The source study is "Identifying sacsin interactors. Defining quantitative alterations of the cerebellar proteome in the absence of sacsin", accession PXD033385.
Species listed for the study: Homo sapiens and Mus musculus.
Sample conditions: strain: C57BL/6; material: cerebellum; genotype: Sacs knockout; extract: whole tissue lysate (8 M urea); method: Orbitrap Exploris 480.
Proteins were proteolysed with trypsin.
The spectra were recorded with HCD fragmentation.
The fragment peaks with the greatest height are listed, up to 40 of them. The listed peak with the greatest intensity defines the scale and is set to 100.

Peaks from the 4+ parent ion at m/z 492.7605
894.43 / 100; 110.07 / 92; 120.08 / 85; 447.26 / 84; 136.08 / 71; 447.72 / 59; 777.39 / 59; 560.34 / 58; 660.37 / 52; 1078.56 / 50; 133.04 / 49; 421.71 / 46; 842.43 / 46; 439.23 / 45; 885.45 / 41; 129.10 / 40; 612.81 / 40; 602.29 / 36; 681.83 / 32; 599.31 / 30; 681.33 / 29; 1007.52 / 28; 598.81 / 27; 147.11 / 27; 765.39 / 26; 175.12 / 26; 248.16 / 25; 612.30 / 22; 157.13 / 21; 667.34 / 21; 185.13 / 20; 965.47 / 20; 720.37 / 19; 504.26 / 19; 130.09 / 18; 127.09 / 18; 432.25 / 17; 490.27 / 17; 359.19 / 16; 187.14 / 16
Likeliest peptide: LTVHEGQELALGC[+57.0215]LAQTK
How sure: 0.99
Modifications: carbamidomethylation on C13; Formula: C84H142N24O28S; Intensity explained: 56%; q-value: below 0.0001; Source protein: Immunoglobulin superfamily member 8 (Igsf8, Q8R366); Residues: 172-189; Taxon: Mus musculus
Explained peaks:
147.11,y1 +K
248.16,y2 +T
447.26,y4 +AQ
560.34,y5 +L
720.37,y6 +C[+57.0215]
777.39,y7 +G
439.23,y16^4
765.39,b7
894.43,b8 +E
447.72,b8^2
1007.52,b9 +L
504.26,b9^2
1078.56,b10 +A
129.10,y1-H2O
130.09,y1-NH3
359.19,y3-NH3
187.14,a2
157.13,int(LA-CO)
185.13,int(LA)
110.07,Imm-H
133.04,Imm-C(cam)